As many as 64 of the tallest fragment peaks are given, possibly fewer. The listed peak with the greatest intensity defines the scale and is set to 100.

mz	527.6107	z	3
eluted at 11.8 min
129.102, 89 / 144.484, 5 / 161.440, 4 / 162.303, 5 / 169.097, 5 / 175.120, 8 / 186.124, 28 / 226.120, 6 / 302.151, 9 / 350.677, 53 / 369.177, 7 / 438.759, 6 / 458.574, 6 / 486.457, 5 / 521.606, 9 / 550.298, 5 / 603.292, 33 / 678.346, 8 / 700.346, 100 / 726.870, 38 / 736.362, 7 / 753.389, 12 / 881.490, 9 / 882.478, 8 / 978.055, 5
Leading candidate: KPAEAAQGKPPMAER
Probability correct: 0.90
Modified residues: none; Molecular formula: C67H113N21O21S; Monoisotopic mass: 1579.8141 Da; Matched intensity: 70%; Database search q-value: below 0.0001
Peak assignments:
  169.097 int. PA
  175.120 y1
  186.124 int. GK
  302.151 y5^2
  350.677 y6^2
  369.177 int. PAEA
  521.606 parent-18^3
  550.298 b6-18
  603.292 y5
  678.346 y13^2
  700.346 y6
  726.870 y14^2
  736.362 b8-17
  753.389 b8
  881.490 b9

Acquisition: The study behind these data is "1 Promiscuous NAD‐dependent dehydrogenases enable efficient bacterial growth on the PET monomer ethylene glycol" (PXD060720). Organism of origin: Paracoccus denitrificans SD1. Recorded for this sample: material: cells. Digestion protease: trypsin. Setup: Orbitrap Exploris 480, HCD.